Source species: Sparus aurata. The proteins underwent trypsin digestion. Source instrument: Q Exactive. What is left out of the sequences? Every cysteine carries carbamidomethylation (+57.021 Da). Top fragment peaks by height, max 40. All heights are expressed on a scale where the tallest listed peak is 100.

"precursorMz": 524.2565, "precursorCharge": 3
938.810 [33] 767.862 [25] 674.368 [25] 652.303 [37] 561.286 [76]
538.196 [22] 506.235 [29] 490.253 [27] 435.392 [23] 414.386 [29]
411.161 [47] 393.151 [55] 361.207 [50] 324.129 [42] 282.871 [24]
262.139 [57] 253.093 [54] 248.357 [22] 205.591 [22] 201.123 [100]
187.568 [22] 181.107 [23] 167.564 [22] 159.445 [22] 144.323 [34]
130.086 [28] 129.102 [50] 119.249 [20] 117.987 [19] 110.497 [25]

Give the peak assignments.
262.139 → y2 +DK
361.207 → y3 +V
181.107 → y3++
490.253 → y4 +E
561.286 → y5 +A
674.368 → y6 +I
253.093 → b2 +DH
324.129 → b3 +A
411.161 → b4 +S
652.303 → b6 +IQ
129.102 → y1-H2O
130.086 → y1-NH3
393.151 → b4-H2O
506.235 → b5-H2O
201.123 → int. SI

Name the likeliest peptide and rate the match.
1. DHASIQMNIAEVDK (99%)

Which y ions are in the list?
y2, y3, y4, y5 and y6.

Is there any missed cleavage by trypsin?
The peptide contains none.

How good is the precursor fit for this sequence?
The m/z should be 524.2558 in theory, so the error is +1.2 ppm.